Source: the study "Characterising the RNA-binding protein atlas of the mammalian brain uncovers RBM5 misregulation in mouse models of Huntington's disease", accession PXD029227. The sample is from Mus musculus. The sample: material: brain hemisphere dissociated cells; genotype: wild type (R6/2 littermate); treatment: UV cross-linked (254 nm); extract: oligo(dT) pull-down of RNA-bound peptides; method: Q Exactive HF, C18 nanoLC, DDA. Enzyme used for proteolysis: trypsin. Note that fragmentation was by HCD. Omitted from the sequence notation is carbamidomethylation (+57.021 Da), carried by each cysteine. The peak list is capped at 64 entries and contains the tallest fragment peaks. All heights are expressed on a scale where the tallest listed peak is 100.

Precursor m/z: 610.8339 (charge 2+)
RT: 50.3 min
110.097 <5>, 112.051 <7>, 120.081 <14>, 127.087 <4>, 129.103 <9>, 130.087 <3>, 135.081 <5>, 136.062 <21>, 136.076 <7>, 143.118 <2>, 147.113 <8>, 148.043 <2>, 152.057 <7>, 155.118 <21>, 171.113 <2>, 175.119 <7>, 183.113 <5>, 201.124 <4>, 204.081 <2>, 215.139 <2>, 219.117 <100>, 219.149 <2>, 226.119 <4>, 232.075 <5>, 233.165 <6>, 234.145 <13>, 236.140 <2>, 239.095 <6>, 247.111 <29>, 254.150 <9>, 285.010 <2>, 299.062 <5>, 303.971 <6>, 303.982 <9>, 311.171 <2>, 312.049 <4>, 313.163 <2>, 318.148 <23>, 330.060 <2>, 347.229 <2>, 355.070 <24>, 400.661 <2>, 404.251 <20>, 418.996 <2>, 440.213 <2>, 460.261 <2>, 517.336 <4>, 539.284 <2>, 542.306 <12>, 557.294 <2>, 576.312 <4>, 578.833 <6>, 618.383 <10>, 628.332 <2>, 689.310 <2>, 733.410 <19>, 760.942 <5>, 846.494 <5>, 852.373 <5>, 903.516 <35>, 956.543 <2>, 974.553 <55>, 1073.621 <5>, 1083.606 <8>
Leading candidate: M[Oxidation]VAGLDTIGLSK (prob. 0.99)
PTMs: oxidation on M1; Formula: C52H93N13O18S; Calculated mass: 1219.6482 Da; Backbone bonds with an ion: 11 of 11; Protein match: Leucine-rich PPR motif-containing protein, mitochondrial (Lrpprc, Q6PB66); Taxon: Mus musculus
Fragment matches: [(129.103, "y1-18"), (130.087, "y1-17"), (143.118, "int VA-28"), (147.113, "y1"), (171.113, "int VA"), (183.113, "b2-64"), (201.124, "int LS"), (215.139, "int TI"), (219.117, "a2"), (234.145, "y2"), (247.111, "b2"), (254.150, "b3-64"), (311.171, "b4-64"), (318.148, "b3"), (347.229, "y3"), (404.251, "y4"), (517.336, "y5"), (539.284, "b6-64"), (578.833, "prec-64^2"), (618.383, "y6"), (733.410, "y7"), (846.494, "y8"), (903.516, "y9"), (956.543, "y10-18"), (974.553, "y10"), (1073.621, "y11")]